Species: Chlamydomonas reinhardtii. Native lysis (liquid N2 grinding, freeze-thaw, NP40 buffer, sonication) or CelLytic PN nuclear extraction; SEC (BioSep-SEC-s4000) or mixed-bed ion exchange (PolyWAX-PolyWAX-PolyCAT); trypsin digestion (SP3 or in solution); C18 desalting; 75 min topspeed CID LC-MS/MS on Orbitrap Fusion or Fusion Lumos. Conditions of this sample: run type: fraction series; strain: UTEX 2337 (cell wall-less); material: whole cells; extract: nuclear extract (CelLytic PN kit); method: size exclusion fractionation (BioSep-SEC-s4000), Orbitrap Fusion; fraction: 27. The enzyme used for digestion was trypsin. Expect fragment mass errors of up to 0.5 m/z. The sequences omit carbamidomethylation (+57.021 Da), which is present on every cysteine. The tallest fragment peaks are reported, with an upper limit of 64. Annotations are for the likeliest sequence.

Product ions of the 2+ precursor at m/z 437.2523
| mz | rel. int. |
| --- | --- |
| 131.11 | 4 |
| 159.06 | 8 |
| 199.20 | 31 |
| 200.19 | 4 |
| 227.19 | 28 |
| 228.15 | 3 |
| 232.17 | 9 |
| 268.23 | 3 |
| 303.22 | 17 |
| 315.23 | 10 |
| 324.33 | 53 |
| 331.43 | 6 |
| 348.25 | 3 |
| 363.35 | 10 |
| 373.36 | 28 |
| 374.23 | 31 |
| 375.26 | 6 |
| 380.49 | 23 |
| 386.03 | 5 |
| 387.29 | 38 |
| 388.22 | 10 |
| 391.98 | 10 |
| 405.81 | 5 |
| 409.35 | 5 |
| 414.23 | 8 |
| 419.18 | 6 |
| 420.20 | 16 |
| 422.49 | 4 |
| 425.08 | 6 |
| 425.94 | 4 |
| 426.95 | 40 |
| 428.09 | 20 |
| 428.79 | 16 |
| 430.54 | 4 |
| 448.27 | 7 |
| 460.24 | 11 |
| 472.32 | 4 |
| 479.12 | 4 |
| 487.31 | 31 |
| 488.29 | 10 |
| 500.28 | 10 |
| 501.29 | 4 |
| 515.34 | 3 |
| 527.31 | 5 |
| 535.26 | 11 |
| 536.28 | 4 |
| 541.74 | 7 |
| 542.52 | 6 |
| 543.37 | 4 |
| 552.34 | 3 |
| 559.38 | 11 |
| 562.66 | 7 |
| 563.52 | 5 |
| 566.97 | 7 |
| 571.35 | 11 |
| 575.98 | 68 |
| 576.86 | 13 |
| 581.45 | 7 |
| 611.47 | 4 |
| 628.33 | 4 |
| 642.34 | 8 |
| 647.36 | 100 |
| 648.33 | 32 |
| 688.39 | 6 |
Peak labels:
  232.17 y2 +GR
  303.22 y3 +A
  374.23 y4 +A
  487.31 y5 +L
  647.36 y6 +C
  324.33 y6^2
  227.19 b2 +LL
  387.29 b3 +C
  500.28 b4 +L
  571.35 b5 +A
  642.34 b6 +A
  199.20 a2
  472.32 a4
  375.26 y4 iso1
  388.22 b3 iso1
  488.29 y5 iso1
  501.29 b4 iso1
  648.33 y6 iso1
Leading candidate: LLCLAAGR
Estimated confidence: very strong, 99%
Competing matches: none in contention
Theoretical neutral mass: 872.4902 Da
Precursor mass error: -0.2 ppm
Intensity explained: 49%
Backbone bonds with an ion: 5 of 7
Protein's organism: Chlamydomonas reinhardtii
Measured neutral mass: 872.490 Da